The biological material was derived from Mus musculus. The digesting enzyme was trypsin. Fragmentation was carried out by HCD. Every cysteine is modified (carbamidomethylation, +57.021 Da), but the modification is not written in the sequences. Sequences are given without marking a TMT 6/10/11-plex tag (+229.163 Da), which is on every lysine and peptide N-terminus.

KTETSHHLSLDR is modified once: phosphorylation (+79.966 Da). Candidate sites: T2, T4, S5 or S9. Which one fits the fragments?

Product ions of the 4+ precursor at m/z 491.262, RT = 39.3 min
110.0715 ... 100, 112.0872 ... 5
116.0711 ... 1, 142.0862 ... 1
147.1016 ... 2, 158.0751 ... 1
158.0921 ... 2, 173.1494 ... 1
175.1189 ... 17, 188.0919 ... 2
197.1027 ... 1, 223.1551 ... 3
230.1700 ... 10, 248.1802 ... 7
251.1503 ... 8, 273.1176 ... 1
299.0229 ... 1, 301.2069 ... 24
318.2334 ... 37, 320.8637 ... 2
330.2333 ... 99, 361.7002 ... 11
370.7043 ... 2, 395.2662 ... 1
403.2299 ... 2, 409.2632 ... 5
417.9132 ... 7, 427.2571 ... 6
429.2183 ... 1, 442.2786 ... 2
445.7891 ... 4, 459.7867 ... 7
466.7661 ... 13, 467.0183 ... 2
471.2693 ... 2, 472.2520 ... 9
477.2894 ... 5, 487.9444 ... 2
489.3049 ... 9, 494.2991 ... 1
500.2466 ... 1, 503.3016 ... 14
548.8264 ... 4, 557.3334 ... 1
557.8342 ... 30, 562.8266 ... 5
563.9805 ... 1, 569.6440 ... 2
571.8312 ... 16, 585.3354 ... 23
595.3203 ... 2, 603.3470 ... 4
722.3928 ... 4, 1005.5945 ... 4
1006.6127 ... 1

The answer is S9, corresponding to KTETSHHLS(ph)LDR. The ions b5 2+ at 503.3016, b6 2+ at 571.8312 and b5 at 1005.5945 fit S9 and not S5. Fits S9, not T4: b4 2+ at 459.7867, b5 2+ at 503.3016 and b6 2+ at 571.8312. Compatible with b4 2+ at 459.7867, b5 2+ at 503.3016 and b6 2+ at 571.8312: S9. Not compatible: T2.

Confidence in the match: 99%
Fragment assignments: 110.07: Imm-H | 585.34: y5-H3PO4 | 175.12: y1 | 571.83: b6 2+ | 503.30: b5 2+ | 466.77: prec-H3PO4 4+ | 361.70: y6-H3PO4 2+ | 230.17: intact tag | 472.25: y4-H3PO4 | 251.15: int HL | 459.79: b4 2+ | 562.83: b6-H2O 2+ | 409.26: b3 2+ | 112.09: Imm-R-NH3 | 722.39: y6-H3PO4 | 1005.59: b5 | 223.16: int HL-CO | 403.23: y3 | 158.09: y1-NH3 | 467.02: prec-H3PO4 4+ 13C | 494.30: b5-H2O 2+ | 273.12: y2-NH3